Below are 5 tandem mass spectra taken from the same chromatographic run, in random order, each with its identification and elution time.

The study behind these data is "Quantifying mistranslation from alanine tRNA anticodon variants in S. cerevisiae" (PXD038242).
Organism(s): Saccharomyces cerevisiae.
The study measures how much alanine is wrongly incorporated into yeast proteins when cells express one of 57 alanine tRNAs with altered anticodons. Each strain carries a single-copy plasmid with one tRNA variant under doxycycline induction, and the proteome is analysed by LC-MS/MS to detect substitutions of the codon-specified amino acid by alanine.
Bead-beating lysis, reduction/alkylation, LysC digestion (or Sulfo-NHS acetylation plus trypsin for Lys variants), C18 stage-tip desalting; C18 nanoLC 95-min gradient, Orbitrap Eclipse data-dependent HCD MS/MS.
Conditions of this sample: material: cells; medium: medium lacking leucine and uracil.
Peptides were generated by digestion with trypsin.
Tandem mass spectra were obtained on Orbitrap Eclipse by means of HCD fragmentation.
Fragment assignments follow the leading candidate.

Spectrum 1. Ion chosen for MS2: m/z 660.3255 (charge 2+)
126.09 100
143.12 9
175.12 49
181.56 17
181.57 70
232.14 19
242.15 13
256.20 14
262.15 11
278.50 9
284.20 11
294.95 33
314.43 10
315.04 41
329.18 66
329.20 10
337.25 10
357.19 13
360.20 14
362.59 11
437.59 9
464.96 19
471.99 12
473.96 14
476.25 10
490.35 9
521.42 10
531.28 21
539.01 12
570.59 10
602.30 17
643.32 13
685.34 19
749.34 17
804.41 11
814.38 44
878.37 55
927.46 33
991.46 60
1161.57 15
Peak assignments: 126.09 imm(K(ac)-NH3) | 143.12 imm(K(ac)) | 175.12 y1 | 232.14 y2 | 329.18 b3 | 360.20 y3 | 602.30 y5 | 685.34 y6-CH4SO | 749.34 y6 | 814.38 b7-H2O | 878.37 y7 | 927.46 y8-CH4SO | 991.46 y8 | 1161.57 y9
Call: SAK[Acetyl]LEM[Oxidation]NQQGR, 99%
Eluted at 13.7 min

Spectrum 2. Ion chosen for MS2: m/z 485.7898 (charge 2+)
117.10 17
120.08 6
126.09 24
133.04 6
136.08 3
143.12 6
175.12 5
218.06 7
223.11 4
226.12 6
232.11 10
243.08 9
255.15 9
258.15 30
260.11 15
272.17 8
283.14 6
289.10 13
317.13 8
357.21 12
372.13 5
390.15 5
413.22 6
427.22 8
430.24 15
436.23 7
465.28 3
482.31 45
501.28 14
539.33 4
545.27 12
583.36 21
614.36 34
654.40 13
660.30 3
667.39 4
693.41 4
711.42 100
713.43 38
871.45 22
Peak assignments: 126.09 imm(K(ac)-NH3) | 143.12 imm(K(ac)) | 175.12 y1 | 226.12 internal APG | 258.15 b2 | 357.21 b3 | 413.22 y4-NH3 | 430.24 y4 | 501.28 y5 | 614.36 y6 | 713.43 y7
Call: SK[Acetyl]VLAPGTR, 99%
Eluted at 24.4 min

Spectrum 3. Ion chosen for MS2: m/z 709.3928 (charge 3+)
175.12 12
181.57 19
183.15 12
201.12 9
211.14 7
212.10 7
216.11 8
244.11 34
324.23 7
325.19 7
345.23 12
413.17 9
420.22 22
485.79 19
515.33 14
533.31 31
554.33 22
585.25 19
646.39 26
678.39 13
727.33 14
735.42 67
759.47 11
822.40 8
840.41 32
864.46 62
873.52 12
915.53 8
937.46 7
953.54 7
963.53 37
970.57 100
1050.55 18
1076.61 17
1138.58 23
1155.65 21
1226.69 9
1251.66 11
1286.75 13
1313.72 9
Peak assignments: 175.12 y1 | 183.15 internal LP-CO | 201.12 b2 | 211.14 internal LP | 212.10 internal NP | 324.23 internal LPI | 345.23 y2 | 413.17 internal PDEA | 515.33 y3 | 678.39 y4 | 727.33 b7 | 735.42 y5 | 822.40 b8-H2O | 840.41 b8 | 864.46 y6 | 937.46 b9 | 963.53 y7 | 1050.55 b10 | 1076.61 y8 | 1286.75 y10
Call: LSNPDEALPILVEGYK[Acetyl]K[Acetyl]R, 90%
Eluted at 79.5 min

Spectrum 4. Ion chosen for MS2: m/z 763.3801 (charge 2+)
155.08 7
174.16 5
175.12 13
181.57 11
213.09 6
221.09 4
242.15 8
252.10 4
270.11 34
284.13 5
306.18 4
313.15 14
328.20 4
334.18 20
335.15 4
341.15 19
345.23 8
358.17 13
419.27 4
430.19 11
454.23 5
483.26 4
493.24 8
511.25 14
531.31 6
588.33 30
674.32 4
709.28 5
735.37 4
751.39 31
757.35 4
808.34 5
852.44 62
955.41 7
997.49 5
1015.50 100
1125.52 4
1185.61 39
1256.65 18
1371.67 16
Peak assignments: 155.08 b2 | 175.12 y1 | 213.09 internal PD | 221.09 internal YG | 242.15 internal AK[Acetyl] | 252.10 b3-H2O | 270.11 b3 | 284.13 internal PDA | 306.18 internal K[Acetyl]Y-CO | 313.15 a4 | 328.20 y2-NH3 | 334.18 internal K[Acetyl]Y | 341.15 b4 | 345.23 y2 | 454.23 internal PDAK[Acetyl] | 483.26 a5 | 493.24 b5-H2O | 511.25 b5 | 531.31 y3 | 588.33 y4 | 674.32 b6 | 751.39 y5 | 757.35 b7-H2O | 852.44 y6 | 997.49 y7-H2O | 1015.50 y7 | 1185.61 y8 | 1256.65 y9 | 1371.67 y10
Call: GPDAK[Acetyl]YTYGWK[Acetyl]R, 90%
Eluted at 48.9 min

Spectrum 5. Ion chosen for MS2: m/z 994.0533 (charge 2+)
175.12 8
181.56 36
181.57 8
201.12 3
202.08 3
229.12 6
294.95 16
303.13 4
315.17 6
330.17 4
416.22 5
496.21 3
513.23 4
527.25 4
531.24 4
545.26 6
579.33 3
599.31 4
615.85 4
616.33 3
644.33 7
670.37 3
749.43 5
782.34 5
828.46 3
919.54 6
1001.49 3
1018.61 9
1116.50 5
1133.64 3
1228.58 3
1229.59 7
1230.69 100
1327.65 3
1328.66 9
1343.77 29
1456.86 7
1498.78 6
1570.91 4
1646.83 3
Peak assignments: 175.12 y1 | 201.12 a2 | 202.08 internal SN | 229.12 b2 | 303.13 internal TSN | 315.17 internal SNI | 330.17 b3 | 416.22 internal TSNI | 513.23 b5-H2O | 531.24 b5 | 579.33 y5 | 615.85 y10++ | 616.33 a6 | 644.33 b6 | 749.43 y6 | 919.54 y7 | 1018.61 y8 | 1133.64 y9 | 1230.69 y10 | 1343.77 y11 | 1456.86 y12 | 1570.91 y13
Call: VETSNILPDVK[Acetyl]K[Acetyl]GFSLR, 90%
Eluted at 79.1 min